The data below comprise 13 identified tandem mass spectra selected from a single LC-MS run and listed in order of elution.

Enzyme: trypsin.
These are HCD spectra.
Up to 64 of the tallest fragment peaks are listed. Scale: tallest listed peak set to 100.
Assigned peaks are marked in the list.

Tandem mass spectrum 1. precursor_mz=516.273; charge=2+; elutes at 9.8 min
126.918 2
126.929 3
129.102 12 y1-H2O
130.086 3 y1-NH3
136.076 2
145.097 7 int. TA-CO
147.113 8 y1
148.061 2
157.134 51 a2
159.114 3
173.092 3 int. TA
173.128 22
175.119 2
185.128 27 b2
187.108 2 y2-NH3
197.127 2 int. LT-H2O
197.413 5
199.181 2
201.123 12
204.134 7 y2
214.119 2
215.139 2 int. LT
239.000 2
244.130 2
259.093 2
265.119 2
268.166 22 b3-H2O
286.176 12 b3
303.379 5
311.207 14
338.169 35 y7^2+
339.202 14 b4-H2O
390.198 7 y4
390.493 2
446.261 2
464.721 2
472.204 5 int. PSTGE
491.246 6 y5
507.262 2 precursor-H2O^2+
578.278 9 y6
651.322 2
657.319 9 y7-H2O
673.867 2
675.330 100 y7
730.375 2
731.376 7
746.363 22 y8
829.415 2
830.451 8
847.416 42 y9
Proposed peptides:
- ALTAPSTGEGK (very strong, 99%)
Modified residues: none
Calculated mass: 1030.5295 Da
Cleavages seen: 8 of 10
Residues whose order the peaks leave open: A1-L2, G8-E9

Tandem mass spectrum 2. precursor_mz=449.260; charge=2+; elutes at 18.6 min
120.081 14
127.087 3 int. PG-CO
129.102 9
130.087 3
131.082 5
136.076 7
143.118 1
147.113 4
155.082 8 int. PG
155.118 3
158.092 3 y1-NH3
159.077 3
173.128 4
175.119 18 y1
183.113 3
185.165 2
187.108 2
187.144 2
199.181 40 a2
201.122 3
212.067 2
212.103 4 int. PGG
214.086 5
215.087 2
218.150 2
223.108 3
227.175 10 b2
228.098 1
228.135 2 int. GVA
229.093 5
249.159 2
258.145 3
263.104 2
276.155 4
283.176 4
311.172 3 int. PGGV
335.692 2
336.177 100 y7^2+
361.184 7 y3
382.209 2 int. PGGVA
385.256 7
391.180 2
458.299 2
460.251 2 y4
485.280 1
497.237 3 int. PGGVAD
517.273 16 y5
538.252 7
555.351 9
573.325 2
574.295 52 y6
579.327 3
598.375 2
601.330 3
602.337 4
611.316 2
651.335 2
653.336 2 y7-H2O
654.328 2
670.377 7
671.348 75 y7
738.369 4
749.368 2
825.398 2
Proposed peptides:
- IIPGGVADR (very strong, 99%)
Modified residues: none
Calculated mass: 896.5080 Da
Cleavages seen: 6 of 8
Residues whose order the peaks leave open: A7-D8

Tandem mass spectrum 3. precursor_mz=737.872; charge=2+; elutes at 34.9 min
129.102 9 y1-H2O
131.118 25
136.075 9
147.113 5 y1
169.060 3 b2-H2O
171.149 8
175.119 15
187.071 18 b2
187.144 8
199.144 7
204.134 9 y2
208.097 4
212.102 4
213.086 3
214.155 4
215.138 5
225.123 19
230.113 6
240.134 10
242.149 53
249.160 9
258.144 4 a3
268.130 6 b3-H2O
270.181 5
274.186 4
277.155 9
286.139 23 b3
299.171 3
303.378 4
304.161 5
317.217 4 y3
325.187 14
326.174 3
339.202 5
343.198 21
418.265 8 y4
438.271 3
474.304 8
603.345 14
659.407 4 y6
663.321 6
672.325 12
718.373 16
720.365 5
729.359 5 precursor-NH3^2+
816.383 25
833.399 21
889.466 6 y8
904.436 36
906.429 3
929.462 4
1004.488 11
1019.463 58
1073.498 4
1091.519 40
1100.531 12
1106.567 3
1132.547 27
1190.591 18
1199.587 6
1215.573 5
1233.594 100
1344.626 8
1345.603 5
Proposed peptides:
- EGVVSNDDLQTLGK (strong, 90%)
Modified residues: none
Calculated mass: 1473.7311 Da
Cleavages seen: 8 of 13
Residues whose order the peaks leave open: E1-G2, V4-N6, L9-Q10

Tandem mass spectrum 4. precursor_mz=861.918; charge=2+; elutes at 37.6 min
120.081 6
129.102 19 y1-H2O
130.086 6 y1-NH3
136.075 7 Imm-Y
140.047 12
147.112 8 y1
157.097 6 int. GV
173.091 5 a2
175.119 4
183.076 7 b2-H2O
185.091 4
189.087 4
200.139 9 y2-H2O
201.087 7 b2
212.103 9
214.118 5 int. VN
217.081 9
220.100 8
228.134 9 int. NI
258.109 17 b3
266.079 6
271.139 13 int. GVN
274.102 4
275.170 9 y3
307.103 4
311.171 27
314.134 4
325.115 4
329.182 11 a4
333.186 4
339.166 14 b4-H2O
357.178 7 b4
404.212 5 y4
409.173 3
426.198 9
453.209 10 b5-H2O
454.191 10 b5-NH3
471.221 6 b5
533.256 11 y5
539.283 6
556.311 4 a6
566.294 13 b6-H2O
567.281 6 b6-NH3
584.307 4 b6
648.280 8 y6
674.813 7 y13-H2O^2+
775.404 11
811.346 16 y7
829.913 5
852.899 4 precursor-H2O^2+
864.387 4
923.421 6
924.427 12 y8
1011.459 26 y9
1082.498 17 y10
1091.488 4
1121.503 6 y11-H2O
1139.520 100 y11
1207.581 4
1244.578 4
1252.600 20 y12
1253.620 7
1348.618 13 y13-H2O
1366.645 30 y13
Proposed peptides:
- EAGVNIGASLYDEEGAK (strong, 90%)
Modified residues: none
Calculated mass: 1721.8108 Da
Cleavages seen: 14 of 16
Residues whose order the peaks leave open: E1-A2, G15-A16

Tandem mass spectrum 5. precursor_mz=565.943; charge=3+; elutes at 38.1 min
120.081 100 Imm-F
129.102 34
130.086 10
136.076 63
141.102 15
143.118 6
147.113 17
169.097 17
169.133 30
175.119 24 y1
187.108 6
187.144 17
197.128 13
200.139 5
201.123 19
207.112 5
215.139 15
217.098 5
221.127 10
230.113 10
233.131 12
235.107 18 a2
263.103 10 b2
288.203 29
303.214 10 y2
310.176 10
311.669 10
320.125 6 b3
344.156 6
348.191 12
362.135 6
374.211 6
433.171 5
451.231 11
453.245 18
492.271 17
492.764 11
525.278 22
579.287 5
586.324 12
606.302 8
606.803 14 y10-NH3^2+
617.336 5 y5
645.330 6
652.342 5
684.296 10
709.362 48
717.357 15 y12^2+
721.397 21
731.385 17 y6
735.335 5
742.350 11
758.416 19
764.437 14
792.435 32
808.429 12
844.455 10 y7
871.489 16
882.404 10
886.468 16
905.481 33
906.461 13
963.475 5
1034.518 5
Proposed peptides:
- FDGFQQELNANEKR (very strong, 99%)
Modified residues: none
Calculated mass: 1694.8012 Da
Cleavages seen: 7 of 13
Residues whose order the peaks leave open: F1-D2, F4-E7, A10-E12

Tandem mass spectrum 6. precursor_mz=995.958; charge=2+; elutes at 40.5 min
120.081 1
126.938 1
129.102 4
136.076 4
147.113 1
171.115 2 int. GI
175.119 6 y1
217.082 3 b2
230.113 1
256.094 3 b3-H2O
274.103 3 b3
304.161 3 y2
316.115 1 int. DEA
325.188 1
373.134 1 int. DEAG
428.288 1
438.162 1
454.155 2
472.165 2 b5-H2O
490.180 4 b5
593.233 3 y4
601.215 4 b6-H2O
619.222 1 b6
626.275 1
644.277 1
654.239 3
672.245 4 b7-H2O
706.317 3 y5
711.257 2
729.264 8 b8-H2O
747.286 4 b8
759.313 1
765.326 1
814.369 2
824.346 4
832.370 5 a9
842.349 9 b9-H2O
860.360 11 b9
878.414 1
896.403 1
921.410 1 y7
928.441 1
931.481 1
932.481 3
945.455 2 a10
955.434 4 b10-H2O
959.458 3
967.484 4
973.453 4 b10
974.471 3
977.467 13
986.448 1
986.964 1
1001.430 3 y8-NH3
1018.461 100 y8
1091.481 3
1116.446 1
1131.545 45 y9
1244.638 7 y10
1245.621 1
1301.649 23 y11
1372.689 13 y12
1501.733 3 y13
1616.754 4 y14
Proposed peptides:
- TDGTDEAGIIPSQIC[Carbamidomethyl]EER (very strong, 99%)
Modified residues: carbamidomethylation on C15
Calculated mass: 1989.8949 Da
Cleavages seen: 14 of 17
Residues whose order the peaks leave open: T1-D2, S12-Q13, C15-E16

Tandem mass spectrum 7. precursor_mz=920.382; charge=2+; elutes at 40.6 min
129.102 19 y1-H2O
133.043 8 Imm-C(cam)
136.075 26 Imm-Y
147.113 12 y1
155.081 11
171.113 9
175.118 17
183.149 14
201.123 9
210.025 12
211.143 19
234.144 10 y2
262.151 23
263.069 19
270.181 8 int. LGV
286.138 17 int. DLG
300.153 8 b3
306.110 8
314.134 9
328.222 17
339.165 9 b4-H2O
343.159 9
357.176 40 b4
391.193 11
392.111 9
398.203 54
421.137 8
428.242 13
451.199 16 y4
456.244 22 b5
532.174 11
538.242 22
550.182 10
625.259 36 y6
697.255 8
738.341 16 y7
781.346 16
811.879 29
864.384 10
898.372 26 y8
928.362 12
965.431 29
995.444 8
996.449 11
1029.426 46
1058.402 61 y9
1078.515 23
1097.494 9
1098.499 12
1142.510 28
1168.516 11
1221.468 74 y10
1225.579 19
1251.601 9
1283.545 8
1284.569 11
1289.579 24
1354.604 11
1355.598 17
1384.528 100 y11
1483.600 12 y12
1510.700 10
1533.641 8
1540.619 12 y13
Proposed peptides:
- ADLGVYYC[Carbamidomethyl]C[Carbamidomethyl]LSSGC[Carbamidomethyl]SK (strong, 90%)
Modified residues: carbamidomethylation on C8, carbamidomethylation on C9 and carbamidomethylation on C14
Calculated mass: 1838.7637 Da
Cleavages seen: 11 of 15
Residues whose order the peaks leave open: A1-L3, G13-C14

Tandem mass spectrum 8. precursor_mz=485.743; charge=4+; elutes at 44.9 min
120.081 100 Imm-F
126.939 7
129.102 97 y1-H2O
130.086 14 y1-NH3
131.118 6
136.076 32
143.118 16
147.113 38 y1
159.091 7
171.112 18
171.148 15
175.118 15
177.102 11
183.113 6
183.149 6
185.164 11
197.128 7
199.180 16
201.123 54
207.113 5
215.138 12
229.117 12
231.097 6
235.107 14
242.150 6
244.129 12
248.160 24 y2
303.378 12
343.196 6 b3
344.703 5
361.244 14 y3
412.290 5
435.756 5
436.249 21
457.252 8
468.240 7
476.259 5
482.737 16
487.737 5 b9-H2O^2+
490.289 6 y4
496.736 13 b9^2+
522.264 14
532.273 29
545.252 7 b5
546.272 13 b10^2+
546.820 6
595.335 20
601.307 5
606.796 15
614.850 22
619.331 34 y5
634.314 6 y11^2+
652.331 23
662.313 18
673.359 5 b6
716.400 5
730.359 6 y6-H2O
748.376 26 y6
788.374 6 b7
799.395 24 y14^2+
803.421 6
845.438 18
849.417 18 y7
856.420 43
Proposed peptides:
- KVDSDKDGFVTEEELTK (very strong, 99%)
Modified residues: none
Calculated mass: 1938.9422 Da
Cleavages seen: 12 of 16
Residues whose order the peaks leave open: K1-D3, S4-D5, G8-F9

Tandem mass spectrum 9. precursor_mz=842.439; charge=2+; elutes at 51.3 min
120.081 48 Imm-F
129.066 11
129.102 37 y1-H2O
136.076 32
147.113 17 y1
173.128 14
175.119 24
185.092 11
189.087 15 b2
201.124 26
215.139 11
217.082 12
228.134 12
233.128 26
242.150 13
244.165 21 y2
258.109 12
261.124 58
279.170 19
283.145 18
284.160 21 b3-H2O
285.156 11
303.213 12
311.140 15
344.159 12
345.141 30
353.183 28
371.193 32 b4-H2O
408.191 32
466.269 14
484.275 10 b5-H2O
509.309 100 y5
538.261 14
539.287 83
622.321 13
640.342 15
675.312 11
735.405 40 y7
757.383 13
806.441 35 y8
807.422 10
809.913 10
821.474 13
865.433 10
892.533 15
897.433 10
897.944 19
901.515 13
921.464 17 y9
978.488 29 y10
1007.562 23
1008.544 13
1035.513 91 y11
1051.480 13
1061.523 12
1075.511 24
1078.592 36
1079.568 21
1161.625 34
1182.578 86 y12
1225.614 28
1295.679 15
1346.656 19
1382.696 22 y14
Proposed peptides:
- TSISLFGGDAPEPPAPK (strong, 90%)
Modified residues: none
Calculated mass: 1682.8516 Da
Cleavages seen: 11 of 16
Residues whose order the peaks leave open: T1-S2, S4-L5, P11-E12, P13-A15

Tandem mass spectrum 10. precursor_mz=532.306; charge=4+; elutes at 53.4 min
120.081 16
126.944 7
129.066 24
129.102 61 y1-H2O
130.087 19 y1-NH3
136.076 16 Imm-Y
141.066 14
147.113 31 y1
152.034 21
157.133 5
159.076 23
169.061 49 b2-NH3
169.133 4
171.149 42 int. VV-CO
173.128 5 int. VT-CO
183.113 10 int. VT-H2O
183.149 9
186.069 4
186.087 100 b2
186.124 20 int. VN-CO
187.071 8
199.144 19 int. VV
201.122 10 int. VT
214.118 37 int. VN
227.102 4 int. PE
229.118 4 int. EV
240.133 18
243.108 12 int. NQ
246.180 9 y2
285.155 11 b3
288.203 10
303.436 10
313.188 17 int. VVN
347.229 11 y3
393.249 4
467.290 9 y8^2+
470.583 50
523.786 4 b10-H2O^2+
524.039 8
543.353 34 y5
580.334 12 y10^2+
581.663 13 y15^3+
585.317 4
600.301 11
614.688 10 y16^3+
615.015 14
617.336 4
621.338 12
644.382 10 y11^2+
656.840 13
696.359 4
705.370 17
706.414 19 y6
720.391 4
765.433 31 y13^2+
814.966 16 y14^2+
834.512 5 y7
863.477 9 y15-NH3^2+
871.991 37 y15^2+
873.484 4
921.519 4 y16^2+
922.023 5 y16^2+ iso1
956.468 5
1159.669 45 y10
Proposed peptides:
- GQVVNVNQKPEVKYPVTVK (very strong, 99%)
Modified residues: none
Calculated mass: 2125.1895 Da
Cleavages seen: 14 of 18
Residues whose order the peaks leave open: G1-Q2, N7-Q8, P10-E11, P15-V16

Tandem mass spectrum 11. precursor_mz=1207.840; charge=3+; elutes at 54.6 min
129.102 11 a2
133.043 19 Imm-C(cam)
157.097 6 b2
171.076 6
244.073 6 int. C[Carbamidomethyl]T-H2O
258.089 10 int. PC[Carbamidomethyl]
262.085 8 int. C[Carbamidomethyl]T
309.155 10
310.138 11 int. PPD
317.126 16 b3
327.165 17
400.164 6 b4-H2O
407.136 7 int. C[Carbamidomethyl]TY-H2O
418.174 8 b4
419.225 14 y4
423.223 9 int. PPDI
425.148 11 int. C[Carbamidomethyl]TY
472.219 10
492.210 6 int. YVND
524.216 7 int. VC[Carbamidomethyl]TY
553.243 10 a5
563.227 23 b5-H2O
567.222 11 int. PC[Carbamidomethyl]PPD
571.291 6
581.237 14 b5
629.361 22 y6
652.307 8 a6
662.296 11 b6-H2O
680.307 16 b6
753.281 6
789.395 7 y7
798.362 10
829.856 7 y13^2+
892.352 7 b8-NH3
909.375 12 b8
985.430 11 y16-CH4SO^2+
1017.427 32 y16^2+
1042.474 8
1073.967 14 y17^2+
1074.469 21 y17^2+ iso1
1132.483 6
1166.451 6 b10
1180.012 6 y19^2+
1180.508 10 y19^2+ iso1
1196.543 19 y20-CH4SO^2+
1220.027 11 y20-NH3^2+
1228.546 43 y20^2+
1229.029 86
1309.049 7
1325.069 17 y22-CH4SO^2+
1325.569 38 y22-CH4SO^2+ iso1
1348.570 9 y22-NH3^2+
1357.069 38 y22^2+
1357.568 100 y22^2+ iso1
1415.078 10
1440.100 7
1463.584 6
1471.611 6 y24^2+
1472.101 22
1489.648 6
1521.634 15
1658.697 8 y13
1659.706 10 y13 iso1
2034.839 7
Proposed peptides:
- GVC[Carbamidomethyl]TYVNDPC[Carbamidomethyl]PPDIPYDC[Carbamidomethyl]RDQM[Oxidation]YC[Carbamidomethyl]PLGTNK (strong, 90%)
Modified residues: carbamidomethylation on C3, carbamidomethylation on C10, carbamidomethylation on C18, oxidation on M22 and carbamidomethylation on C24
Calculated mass: 3620.5139 Da
Cleavages seen: 14 of 29
Residues whose order the peaks leave open: G1-V2, N7-D8, P9-C10, P12-D13, P15-D17, C18-Y23, P25-L26, G27-K30

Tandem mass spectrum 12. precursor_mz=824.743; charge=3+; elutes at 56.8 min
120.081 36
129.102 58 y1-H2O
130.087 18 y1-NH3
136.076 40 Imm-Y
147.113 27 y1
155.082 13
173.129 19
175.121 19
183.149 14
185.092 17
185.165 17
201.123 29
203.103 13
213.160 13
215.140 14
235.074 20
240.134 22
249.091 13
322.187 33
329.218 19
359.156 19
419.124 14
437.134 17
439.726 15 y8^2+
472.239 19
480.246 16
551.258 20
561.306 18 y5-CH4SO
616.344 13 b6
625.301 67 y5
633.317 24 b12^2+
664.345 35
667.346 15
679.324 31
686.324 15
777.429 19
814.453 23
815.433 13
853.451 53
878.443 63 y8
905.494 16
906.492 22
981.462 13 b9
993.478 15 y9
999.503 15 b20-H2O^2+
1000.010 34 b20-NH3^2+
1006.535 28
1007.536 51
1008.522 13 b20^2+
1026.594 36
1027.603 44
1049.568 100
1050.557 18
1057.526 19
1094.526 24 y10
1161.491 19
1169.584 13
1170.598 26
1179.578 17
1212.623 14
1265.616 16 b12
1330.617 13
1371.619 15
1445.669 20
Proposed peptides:
- AKVM[Oxidation]AVYDSVNAITDPGVPAYM[Oxidation]K (strong, 90%)
Modified residues: oxidation on M4 and oxidation on M22
Calculated mass: 2471.2076 Da
Cleavages seen: 9 of 22
Residues whose order the peaks leave open: A1-V6, Y7-S9, V10-A12, P16-V18, P19-A20, Y21-M22

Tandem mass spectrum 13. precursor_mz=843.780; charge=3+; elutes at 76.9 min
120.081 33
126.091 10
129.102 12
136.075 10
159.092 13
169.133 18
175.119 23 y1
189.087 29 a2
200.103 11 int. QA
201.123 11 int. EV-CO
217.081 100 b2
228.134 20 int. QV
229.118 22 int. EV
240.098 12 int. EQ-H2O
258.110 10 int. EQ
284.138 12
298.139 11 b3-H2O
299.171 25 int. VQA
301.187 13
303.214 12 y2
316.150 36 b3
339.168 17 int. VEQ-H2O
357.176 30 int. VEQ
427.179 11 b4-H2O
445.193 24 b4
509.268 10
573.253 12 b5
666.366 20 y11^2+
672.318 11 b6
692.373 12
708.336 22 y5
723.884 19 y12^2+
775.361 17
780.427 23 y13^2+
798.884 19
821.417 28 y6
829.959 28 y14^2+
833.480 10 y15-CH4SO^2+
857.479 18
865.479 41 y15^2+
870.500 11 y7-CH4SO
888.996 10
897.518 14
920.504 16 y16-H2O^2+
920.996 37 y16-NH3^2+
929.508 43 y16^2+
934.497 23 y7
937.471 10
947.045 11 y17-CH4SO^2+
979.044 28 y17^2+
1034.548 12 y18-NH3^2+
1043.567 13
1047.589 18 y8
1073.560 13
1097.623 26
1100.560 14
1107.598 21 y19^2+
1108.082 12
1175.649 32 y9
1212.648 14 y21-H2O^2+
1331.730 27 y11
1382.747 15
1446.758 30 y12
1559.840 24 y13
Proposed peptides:
- SEVEQVQAVIDGVQLLIEM[Oxidation]EKR (very strong, 99%)
Modified residues: oxidation on M19
Calculated mass: 2528.3156 Da
Cleavages seen: 17 of 21
Residues whose order the peaks leave open: S1-E2, G12-V13, E18-E20